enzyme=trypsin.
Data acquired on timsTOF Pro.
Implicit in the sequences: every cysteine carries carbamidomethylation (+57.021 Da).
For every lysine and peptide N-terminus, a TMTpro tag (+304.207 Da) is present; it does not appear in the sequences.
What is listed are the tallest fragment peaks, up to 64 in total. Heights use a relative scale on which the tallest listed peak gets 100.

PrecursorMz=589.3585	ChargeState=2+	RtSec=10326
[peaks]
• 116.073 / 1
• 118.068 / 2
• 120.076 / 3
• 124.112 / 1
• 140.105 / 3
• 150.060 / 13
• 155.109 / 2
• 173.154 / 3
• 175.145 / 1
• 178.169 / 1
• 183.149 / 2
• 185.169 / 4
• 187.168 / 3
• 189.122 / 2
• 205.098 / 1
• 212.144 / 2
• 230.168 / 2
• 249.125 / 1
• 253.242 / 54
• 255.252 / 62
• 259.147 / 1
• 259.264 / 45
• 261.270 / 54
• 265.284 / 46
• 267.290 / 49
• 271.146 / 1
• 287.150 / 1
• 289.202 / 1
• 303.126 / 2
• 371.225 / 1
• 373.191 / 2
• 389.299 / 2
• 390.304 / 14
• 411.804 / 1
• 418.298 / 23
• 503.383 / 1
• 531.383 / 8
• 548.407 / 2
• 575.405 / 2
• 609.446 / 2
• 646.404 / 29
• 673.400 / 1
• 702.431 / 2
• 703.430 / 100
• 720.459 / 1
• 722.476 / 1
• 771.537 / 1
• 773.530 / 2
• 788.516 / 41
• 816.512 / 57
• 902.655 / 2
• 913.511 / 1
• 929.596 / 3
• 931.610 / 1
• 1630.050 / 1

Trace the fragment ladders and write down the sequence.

Neutral precursor mass: 1176.702 Da, from m/z 589.3585 at charge 2+.

b series (read from the N-terminus; start 1.007, a proton):
b1 418.298: +417.291 = L/I with the terminal +304.21
b2 531.383: +113.085 = L/I
b3 646.404: +115.021 = D
b4 703.430: +57.026 = G
b5 816.512: +113.082 = L/I
b6 929.596: +113.084 = L/I
Last b ion to MH+ minus water: 230.10 = possibly E + T, or M + V

These singly charged ions give only part of the sequence: LLDGLL[230.10 Da]. L stands for leucine or isoleucine, which have the same mass.

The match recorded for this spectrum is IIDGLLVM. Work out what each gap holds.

VM accounts for the 230.10 gap (calc. 230.109).
The whole peptide comes to 1176.711 Da, against 1176.702 measured.

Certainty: confident
Identified fragments:
150.060 → y1+
249.125 → y2+
390.304 → a1+
418.298 → b1+
503.383 → a2+
531.383 → b2+
646.404 → b3+
703.430 → b4+
788.516 → a5+
816.512 → b5+
929.596 → b6+